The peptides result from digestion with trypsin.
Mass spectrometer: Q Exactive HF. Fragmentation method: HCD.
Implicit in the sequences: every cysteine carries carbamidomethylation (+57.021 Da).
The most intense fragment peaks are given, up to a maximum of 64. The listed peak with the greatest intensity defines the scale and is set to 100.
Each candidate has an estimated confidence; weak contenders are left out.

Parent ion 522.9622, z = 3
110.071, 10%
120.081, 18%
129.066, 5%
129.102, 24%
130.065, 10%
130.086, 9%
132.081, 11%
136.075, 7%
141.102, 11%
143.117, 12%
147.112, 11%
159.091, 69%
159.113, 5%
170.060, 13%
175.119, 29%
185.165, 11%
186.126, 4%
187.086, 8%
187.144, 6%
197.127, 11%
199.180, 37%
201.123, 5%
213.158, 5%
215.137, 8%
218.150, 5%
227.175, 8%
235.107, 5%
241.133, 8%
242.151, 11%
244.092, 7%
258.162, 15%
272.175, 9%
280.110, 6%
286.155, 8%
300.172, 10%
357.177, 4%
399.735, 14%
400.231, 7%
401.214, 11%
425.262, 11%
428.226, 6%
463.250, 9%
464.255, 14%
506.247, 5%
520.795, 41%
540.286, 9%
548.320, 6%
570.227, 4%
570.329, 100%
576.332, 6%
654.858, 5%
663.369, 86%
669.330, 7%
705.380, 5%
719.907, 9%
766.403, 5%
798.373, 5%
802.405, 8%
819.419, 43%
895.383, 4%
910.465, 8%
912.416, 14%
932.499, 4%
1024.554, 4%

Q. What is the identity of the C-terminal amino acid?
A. R = arginine.

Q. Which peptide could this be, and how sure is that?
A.
* GALWVLEQLRPER [near certain, 99%]

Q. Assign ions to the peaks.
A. b2 (129.07), immonium W (159.09), y1 (175.12), internal-VL-28 (185.17), internal-VL (213.16), b3 (242.15), internal-WV-28 (258.16), internal-LW-28 (272.18), internal-WV (286.16), internal-LW (300.17), y6^2 (399.74), a4 (400.23), y3 (401.21), b4 (428.23), y7^2 (464.26), y8^2 (520.80), y4-17 (540.29), y9^2 (570.33), y10-17^2 (654.86), y10^2 (663.37), y11^2 (719.91), y7-17 (910.47)